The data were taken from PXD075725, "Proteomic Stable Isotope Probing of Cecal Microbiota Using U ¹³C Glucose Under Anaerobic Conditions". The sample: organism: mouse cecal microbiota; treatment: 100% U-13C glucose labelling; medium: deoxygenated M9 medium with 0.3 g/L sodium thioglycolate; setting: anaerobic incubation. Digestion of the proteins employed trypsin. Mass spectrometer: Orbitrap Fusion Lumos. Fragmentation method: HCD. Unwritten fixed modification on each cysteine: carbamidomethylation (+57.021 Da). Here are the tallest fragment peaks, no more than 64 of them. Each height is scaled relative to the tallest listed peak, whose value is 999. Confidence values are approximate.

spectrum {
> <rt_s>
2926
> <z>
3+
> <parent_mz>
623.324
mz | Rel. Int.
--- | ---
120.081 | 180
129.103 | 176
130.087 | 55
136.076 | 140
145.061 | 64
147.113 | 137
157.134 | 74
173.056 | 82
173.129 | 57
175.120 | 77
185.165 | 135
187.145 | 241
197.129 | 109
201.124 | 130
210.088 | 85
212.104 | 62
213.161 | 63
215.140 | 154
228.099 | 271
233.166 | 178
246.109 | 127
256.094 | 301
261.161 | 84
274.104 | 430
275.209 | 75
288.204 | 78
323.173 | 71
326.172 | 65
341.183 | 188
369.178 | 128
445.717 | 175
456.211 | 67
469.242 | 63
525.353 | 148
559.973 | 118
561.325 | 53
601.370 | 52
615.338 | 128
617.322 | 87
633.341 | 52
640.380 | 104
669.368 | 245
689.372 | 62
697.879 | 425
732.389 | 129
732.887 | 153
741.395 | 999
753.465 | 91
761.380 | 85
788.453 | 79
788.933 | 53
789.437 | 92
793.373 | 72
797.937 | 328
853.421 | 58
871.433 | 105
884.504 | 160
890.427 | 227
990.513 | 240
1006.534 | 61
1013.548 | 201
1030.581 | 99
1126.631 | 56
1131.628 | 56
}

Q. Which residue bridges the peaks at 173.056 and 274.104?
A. The separation is 101.048, consistent with threonine (T) at residue mass 101.048.

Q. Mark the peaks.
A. 147.113 is y1 +K | 275.209 is y2 +K | 525.353 is y4 +HL | 640.380 is y5 +D | 753.465 is y6 +L | 884.504 is y7 +M | 1013.548 is y8 +E | 1126.631 is y9 +L | 669.368 is y11++ +PN | 697.879 is y12++ +G | 741.395 is y13++ +S | 797.937 is y14++ +L | 173.056 is b2 +DG | 274.104 is b3 +T | 129.103 is y1-H2O | 130.087 is y1-NH3 | 689.372 is y12-NH3++ | 732.389 is y13-H2O++ | 732.887 is y13-NH3++ | 788.933 is y14-H2O++ | 256.094 is b3-H2O | 369.178 is b4-H2O | 456.211 is b5-H2O | 145.061 is a2 | 246.109 is a3 | 617.322 is precursor-H2O+++ | 173.129 is int. LS-CO | 187.145 is int. TL-CO | 197.129 is int. TL-H2O | 201.124 is int. LS | 212.104 is int. PN | 215.140 is int. TL | 789.437 is y14-H2O++ isotope

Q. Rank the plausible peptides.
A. DGTLSGPNLEMLDHLKK
Reliability: 0.99

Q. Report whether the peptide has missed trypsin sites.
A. The enzyme failed to cut after K16, giving a count of 1.